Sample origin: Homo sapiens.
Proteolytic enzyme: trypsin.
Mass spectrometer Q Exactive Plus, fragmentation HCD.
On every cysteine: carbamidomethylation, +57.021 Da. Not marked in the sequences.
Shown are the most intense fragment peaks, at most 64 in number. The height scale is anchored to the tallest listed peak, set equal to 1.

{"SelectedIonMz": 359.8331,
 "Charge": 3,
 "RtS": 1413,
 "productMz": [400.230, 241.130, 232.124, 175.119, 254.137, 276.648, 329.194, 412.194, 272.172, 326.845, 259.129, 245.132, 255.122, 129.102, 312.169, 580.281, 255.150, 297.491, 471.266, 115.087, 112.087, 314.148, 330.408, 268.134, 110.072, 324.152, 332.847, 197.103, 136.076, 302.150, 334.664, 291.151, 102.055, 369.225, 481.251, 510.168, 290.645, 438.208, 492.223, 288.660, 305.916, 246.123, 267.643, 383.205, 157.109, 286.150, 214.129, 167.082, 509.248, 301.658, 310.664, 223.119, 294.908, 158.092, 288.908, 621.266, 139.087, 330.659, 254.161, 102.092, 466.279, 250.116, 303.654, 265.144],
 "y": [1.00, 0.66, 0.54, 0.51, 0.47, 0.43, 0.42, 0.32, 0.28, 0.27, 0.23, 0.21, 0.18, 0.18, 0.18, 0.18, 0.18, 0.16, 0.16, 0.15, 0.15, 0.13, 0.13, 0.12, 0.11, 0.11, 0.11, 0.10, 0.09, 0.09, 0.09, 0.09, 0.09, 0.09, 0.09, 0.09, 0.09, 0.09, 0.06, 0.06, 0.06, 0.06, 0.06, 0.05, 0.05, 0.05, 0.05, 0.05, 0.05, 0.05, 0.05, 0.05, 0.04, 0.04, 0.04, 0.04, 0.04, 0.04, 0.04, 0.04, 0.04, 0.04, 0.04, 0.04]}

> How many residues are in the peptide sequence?
10 residues in total.

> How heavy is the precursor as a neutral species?
1076.477 Da, where the mass equals 3 times (m/z − 1.00728).

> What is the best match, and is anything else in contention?
  GRES(+79.97)PAAGPR	confident, 99%

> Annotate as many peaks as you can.
400.230 y4, 175.119 y1, 329.194 y3, 412.194 b4-H3PO4, 272.172 y2, 312.169 y3-NH3, 580.281 b6-H3PO4, 471.266 y5, 112.087 imm(R-NH3), 197.103 b2-NH3, 102.055 imm(E), 510.168 b4, 290.645 b6-H3PO4++, 383.205 y4-NH3, 157.109 y1-H2O, 214.129 b2, 509.248 b5-H3PO4, 158.092 y1-NH3, 254.161 y2-H2O

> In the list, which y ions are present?
y1, y2, y3, y4 and y5.

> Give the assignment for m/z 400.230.
m/z 400.230, ion y4, the last 4 residues (AGPR), charge 1+.

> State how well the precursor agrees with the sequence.
The computed m/z is 359.8328; the error is therefore +1.0 ppm.

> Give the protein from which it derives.
Bromodomain adjacent to zinc finger domain protein 2A (BAZ2A, Q9UIF9), residues 1767 to 1776.